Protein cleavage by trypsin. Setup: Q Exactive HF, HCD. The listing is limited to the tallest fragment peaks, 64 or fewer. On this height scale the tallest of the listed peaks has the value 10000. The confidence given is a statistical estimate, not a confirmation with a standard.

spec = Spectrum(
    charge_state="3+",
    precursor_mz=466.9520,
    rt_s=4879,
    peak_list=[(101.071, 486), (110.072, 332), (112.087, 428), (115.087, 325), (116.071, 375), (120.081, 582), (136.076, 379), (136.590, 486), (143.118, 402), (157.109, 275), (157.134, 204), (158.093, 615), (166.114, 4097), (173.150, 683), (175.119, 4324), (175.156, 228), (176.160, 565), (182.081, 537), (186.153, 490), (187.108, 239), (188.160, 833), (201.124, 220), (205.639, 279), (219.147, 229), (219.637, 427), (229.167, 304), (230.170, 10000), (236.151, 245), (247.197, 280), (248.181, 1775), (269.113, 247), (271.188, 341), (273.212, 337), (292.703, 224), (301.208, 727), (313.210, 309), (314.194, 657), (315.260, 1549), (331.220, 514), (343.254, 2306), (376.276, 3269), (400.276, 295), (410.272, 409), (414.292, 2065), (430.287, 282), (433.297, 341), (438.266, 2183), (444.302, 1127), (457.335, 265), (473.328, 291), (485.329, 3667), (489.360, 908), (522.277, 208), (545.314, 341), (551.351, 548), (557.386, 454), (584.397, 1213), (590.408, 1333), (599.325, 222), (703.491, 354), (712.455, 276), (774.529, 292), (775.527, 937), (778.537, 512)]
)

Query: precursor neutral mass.
Applying (m/z − 1.00728) × 3 yields 1397.834 Da.

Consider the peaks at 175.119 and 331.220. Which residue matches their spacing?
For a gap of 156.101, the match is arginine (R), with residue mass 156.101.

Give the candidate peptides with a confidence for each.
1) (+229.16)-IAAVQAAVDRR, near certain

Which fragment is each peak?
101.071 Q immonium | 112.087 R-NH3 immonium | 157.109 y1-H2O | 158.093 y1-NH3 | 166.114 y2++ | 175.119 y1 | 230.170 tag ion | 313.210 y2-H2O | 314.194 y2-NH3 | 315.260 a1 | 331.220 y2 | 343.254 b1 | 414.292 b2 | 457.335 a3 | 485.329 b3 | 545.314 y4 | 584.397 b4 | 599.325 y5-NH3 | 712.455 b5